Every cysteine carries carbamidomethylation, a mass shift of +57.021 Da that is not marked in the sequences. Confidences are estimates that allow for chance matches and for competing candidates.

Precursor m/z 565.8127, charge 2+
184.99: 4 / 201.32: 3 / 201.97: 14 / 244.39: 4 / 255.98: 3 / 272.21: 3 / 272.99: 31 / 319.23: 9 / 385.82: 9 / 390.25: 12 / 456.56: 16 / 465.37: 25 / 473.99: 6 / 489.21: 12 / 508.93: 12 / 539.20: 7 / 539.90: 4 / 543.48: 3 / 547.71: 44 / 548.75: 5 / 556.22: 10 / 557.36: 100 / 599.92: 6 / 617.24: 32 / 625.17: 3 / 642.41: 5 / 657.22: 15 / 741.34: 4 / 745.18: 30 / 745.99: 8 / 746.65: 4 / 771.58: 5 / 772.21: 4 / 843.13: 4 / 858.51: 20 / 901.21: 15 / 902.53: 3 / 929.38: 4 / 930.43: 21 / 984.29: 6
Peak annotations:
617.24,y6
272.99,b3
745.18,y7
465.37,y9++
858.51,y8
201.97,b2
390.25,y4
489.21,y5
508.93,y10++
319.23,y3
385.82,b4
745.99,y7 iso1
642.41,b6
741.34,b7
929.38,y9
184.99,b2-NH3
625.17,b6-NH3
255.98,b3-NH3
Matches:
1. NSAIKQVASGR 0.90
Molecular formula: C46H83N17O16 | Mass error: -8.4 ppm | Explained intensity: 45% | Protein's organism: Trichococcus patagoniensis | Precursor neutral mass: 1129.611 Da

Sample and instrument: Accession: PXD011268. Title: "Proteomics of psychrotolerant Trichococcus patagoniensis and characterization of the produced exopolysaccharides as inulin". Source species: Trichococcus patagoniensis. The protease used was trypsin. Mass spectrometer: LTQ Orbitrap. Fragmentation method: CID. Fragment tolerance: 0.5 m/z.